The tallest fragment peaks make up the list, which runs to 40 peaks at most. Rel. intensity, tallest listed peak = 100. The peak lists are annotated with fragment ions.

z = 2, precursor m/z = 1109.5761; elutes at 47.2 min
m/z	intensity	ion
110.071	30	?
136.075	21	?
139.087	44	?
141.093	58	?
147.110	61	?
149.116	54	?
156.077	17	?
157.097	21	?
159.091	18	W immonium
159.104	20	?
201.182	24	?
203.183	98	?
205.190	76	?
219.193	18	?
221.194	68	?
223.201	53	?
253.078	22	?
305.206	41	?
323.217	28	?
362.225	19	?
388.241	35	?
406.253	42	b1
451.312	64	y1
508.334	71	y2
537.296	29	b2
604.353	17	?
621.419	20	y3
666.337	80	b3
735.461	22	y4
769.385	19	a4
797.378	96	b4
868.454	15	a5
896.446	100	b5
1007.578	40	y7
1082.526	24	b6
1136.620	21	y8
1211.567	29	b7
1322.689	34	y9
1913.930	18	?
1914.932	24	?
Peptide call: [iTRAQ8plex]-TMEMVWEGSQNLGK[iTRAQ8plex]
Confidence in the match: confident
Mods: an iTRAQ 8-plex tag on the N-terminus and an iTRAQ 8-plex tag on K14
Elemental formula: C82[13C]14H156N24[15N]2O29S2
Monoisotopic mass: 2217.1383 Da
Cleavages seen: 11 of 13
Protein match: Alpha-mannosidase (C7M84_021358, A0A3R7QZR3)
Taxon: Penaeus vannamei
Neutral mass: 2217.138 Da

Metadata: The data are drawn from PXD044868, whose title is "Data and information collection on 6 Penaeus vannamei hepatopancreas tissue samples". Sample from Penaeus vannamei. Sample details: material: hepatopancreas; treatment: white spot syndrome virus infection; time: 12 h post infection. Digestion protease: trypsin. Tandem mass spectra were obtained on Q Exactive HF.